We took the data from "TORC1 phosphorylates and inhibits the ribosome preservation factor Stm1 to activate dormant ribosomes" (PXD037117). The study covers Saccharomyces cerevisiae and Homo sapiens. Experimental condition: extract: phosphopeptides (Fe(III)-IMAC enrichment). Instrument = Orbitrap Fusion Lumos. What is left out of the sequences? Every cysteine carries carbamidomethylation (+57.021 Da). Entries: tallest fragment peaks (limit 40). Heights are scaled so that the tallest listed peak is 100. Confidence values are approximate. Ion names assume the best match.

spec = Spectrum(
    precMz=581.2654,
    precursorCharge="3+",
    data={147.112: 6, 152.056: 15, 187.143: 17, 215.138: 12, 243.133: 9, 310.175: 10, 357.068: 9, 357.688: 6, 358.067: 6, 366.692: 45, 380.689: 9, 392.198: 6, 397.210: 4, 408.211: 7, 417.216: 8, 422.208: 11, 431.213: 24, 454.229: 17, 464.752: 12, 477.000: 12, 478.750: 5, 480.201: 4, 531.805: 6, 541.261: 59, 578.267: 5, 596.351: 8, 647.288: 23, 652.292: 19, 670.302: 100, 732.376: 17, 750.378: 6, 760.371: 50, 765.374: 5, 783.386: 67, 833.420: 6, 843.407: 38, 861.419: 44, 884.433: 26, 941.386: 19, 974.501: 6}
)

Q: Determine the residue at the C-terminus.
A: K (lysine).

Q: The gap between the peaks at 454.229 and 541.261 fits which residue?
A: Observed 87.032, residue mass 87.032, matched to serine (S).

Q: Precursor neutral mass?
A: Computed: 1740.774 Da. Method: (m/z − 1.00728) × 3.

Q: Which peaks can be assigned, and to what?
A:
y1 147.112
y2 310.175
y3 397.210
y4 454.229
y5 541.261
y6 670.302
y7 783.386
y7++ 392.198
y8 884.433
b6 578.267
b9++ 480.201
y6-H2O 652.292
y7-H2O 765.374
y14-H3PO4++ 750.378
b7-H3PO4 647.288
b8-H3PO4 760.371
b8-H3PO4++ 380.689
b9-H3PO4 861.419
b9-H2O 941.386
b9-H3PO4++ 431.213
b10-H3PO4 974.501
int IT-CO 187.143
int IT 215.138
int LE 243.133

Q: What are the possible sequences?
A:
1. GSYRGGS[Phospho]ITLESGSYK	very likely, 95%
2. GS[Phospho]YRGGSITLESGSYK	long shot, 5%

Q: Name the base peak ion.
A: m/z 670.302 is assigned as y6, that is, the last 6 residues (ESGSYK), charge 1+.